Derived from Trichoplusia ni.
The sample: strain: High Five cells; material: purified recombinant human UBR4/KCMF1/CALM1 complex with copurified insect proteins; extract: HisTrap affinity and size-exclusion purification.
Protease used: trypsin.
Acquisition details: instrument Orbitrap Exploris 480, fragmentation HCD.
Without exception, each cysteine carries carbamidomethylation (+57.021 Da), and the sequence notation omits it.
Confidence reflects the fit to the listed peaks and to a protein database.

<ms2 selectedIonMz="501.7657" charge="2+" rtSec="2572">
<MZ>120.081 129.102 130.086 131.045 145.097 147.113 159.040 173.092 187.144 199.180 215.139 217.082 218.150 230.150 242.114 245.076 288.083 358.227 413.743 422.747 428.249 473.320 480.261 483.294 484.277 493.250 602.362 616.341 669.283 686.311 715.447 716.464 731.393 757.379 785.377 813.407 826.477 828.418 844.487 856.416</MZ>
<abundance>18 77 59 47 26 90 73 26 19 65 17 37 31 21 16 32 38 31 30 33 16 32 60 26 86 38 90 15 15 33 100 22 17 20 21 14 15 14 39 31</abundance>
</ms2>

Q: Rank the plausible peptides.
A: (+43.01)-DELERVAK - high

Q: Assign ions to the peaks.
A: [(129.10, "y1-H2O"), (130.09, "y1-NH3"), (131.05, "a1"), (147.11, "y1"), (159.04, "b1"), (218.15, "y2"), (288.08, "b2"), (358.23, "y6++"), (413.74, "y7-H2O++"), (422.75, "y7++"), (473.32, "y4"), (493.25, "prec-NH3++"), (602.36, "y5"), (669.28, "b5-NH3"), (686.31, "b5"), (715.45, "y6"), (757.38, "a6"), (785.38, "b6"), (826.48, "y7-H2O"), (828.42, "a7"), (844.49, "y7"), (856.42, "b7")]

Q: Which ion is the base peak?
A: m/z 715.447 is assigned as y6, that is, the last 6 residues (LERVAK), charge 1+.

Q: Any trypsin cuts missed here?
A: 1 found, after R5.

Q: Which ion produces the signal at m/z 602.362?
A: m/z 602.362 corresponds to y5, i.e. the last 5 residues (ERVAK), charge 1+.

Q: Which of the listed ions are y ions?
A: y1, y2, y4, y5, y6 and y7.